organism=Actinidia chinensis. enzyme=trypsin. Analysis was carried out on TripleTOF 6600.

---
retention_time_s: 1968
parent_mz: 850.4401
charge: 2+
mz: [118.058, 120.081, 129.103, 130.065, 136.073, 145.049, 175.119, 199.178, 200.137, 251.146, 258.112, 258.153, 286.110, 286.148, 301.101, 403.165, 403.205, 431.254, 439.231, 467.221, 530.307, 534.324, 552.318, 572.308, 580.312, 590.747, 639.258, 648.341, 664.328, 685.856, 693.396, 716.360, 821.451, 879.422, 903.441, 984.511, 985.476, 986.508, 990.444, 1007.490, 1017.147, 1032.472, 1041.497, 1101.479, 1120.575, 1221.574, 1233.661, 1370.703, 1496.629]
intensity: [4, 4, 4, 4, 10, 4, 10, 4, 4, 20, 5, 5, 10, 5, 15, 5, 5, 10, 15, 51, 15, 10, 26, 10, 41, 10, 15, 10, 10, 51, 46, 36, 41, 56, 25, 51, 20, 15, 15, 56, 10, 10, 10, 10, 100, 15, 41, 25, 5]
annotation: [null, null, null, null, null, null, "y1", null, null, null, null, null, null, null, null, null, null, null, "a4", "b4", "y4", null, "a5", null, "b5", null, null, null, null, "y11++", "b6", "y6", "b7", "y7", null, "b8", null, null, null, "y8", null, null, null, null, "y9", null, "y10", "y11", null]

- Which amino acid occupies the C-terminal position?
  Residue: arginine (R).

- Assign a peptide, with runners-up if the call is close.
  SLEHLLQYGEQNIR
Confidence in the match: 99%

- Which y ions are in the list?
  y1, y4, y6, y7, y8, y9, y10 and y11.